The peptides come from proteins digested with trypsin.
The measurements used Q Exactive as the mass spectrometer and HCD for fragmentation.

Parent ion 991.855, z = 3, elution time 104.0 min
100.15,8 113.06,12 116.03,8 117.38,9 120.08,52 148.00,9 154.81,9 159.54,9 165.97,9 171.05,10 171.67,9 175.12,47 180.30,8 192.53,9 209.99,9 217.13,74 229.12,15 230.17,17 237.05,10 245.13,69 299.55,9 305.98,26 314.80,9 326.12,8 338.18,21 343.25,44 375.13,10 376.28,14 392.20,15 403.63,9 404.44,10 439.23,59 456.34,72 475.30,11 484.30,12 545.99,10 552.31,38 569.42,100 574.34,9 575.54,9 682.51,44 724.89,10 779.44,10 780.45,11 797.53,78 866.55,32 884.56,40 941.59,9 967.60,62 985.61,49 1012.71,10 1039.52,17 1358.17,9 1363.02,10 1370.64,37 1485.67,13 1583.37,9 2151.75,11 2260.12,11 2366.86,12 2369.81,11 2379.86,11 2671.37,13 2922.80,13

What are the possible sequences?
[TMT6plex]-LILLDSTPFFLDSNEMENILTYR, near certain

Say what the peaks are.
imm F 120.08
y1 175.12
internal PF-CO 217.13
internal LD 229.12
whole tag 230.17
internal PF 245.13
y2 338.18
b1 343.25
internal NEM 375.13
internal PFF 392.20
y3 439.23
b2 456.34
y4 552.31
b3 569.42
b4 682.51
y6 779.44
b5 797.53
b6-H2O 866.55
b6 884.56
b7-H2O 967.60
b7 985.61
y8 1039.52

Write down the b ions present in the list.
b1, b2, b3, b4, b5, b6 and b7.

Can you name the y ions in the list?
y1, y2, y3, y4, y6 and y8.